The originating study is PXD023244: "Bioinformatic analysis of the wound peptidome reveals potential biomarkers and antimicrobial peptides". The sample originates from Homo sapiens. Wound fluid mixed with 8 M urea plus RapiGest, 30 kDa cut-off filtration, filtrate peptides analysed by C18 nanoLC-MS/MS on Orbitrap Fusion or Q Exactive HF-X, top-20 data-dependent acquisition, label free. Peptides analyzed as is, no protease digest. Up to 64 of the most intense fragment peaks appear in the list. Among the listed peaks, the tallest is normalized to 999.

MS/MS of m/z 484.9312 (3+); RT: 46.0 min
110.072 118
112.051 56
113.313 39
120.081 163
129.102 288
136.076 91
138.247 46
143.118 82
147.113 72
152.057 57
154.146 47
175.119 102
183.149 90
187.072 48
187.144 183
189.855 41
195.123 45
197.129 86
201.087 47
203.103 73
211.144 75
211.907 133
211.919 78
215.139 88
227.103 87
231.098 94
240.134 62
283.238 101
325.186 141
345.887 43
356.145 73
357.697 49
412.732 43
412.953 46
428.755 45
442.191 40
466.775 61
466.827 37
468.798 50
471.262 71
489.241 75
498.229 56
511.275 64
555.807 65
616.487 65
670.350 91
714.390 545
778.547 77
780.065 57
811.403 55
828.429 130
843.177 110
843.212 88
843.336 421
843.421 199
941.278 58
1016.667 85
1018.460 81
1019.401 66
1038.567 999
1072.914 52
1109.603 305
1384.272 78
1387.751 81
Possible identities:
  LTEAPLNPKANRE [99%]
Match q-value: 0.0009
Observed mass: 1451.772 Da
Peaks accounted for: y4 at 489.241 | y6 at 714.390 | y6++ at 357.697 | y7 at 828.429 | y8++ at 471.262 | y9 at 1038.567 | y10 at 1109.603 | y12++ at 670.350 | b2 at 215.139 | y7-NH3 at 811.403 | y9-NH3++ at 511.275 | b2-H2O at 197.129 | a2 at 187.144 | PLN internal at 325.186